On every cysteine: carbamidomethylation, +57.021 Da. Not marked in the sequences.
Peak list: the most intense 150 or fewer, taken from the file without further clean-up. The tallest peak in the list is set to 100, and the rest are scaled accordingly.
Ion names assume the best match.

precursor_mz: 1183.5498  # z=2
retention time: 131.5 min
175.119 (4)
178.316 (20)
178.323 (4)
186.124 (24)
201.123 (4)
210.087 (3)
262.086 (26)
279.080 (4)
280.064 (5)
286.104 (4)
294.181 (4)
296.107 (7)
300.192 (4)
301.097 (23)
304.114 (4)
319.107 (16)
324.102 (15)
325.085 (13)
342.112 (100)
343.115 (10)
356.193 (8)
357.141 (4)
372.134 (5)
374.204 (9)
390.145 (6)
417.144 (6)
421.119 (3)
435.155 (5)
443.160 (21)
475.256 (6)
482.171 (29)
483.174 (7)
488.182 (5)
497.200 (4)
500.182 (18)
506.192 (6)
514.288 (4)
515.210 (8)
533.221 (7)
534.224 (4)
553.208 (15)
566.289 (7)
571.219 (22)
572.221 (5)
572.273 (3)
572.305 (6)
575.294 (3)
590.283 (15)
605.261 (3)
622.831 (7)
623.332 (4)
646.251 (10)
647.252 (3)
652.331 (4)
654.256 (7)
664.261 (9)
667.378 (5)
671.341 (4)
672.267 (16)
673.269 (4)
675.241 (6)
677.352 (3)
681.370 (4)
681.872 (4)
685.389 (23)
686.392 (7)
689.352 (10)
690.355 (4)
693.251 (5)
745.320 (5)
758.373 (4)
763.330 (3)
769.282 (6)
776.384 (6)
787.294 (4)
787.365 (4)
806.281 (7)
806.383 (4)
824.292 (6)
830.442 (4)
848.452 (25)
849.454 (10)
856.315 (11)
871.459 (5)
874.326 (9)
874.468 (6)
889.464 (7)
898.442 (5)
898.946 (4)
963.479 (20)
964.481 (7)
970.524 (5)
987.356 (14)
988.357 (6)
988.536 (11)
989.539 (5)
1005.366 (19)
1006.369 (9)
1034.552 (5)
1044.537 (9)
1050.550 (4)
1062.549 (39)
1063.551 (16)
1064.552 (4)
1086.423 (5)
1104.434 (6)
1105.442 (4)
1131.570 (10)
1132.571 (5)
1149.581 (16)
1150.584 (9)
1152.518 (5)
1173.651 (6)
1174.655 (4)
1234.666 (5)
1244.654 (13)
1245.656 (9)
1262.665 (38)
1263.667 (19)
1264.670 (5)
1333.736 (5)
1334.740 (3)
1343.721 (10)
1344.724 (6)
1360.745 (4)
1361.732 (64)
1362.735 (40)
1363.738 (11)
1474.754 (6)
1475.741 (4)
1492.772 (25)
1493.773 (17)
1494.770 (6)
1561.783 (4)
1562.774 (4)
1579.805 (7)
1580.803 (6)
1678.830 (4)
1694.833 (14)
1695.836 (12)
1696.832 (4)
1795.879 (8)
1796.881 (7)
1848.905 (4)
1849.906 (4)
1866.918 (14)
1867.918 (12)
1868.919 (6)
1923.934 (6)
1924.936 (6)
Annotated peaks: 186.12: int(GK), 201.12: int(SL), 262.09: int(TC), 286.10: int(SDT-H2O), 300.19: int(VSL), 301.10: int(GTC-H2O), 304.11: int(SDT), 319.11: int(GTC), 324.10: y2-H2O, 342.11: y2, 343.12: y2 iso1, 356.19: b4-H2O, 374.20: b4, 390.15: int(AGTC), 435.16: int(MSDT), 443.16: y3, 475.26: int(PTLY), 482.17: y4-H2O, 483.17: y4-H2O iso1, 500.18: y4, 553.21: y5-H2O, 566.29: b11-H2O^2, 571.22: y5, 572.22: y5 iso1, 572.31: b6, 575.29: b11^2, 590.28: int(PTLYN[Deamidated]), 622.83: b12-H2O^2, 623.33: b12-H2O^2 iso1, 654.26: y6-H2O, 667.38: b7-H2O, 672.27: y6, 673.27: y6 iso1, 681.37: b13^2, 681.87: b13^2 iso1, 685.39: b7, 686.39: b7 iso1, 689.35: int(PTLYN[Deamidated]V), 690.36: int(PTLYN[Deamidated]V) iso1, 769.28: y7-H2O, 787.29: y7, 830.44: b8-H2O, 848.45: b8, 849.45: b8 iso1, 856.32: y8-H2O, 874.33: y8, 898.44: b17^2, 898.95: b17^2 iso1, 963.48: b9, 964.48: b9 iso1, 987.36: y9-H2O, 988.36: y9-H2O iso1, 1005.37: y9, 1006.37: y9 iso1, 1034.55: a10, 1044.54: b10-H2O, 1062.55: b10, 1063.55: b10 iso1, 1064.55: b10 iso2, 1086.42: y10-H2O, 1104.43: y10, 1105.44: y10 iso1, 1131.57: b11-H2O, 1132.57: b11-H2O iso1, 1149.58: b11, 1150.58: b11 iso1, 1234.67: a12, 1244.65: b12-H2O, 1245.66: b12-H2O iso1, 1262.67: b12, 1263.67: b12 iso1, 1264.67: b12 iso2, 1333.74: a13, 1334.74: a13 iso1, 1343.72: b13-H2O, 1344.72: b13-H2O iso1, 1361.73: b13, 1362.74: b13 iso1, 1363.74: b13 iso2, 1474.75: b14-H2O, 1492.77: b14, 1493.77: b14 iso1, 1494.77: b14 iso2, 1561.78: b15-H2O, 1562.77: b15-H2O iso1, 1579.81: b15, 1580.80: b15 iso1, 1694.83: b16, 1695.84: b16 iso1, 1696.83: b16 iso2, 1795.88: b17, 1796.88: b17 iso1, 1848.91: b18-H2O, 1849.91: b18-H2O iso1, 1866.92: b18, 1867.92: b18 iso1, 1868.92: b18 iso2, 1923.93: b19, 1924.94: b19 iso1
Candidate: STGKPTLYN[Deamidated]VSLVMSDTAGTCY 99%
Modifications: deamidation on N9; Molecular formula: C101H160N24O37S2; Calculated monoisotopic mass: 2365.0818 Da; Bonds covered: 16 of 21; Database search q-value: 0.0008; Species: Homo sapiens; Neutral mass: 2365.085 Da

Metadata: The sample comes from Homo sapiens. Conditions of this sample: method: Orbitrap Fusion Lumos, trypsin digest, EThcD. Digestion was done with trypsin. Fragmentation was carried out by HCD.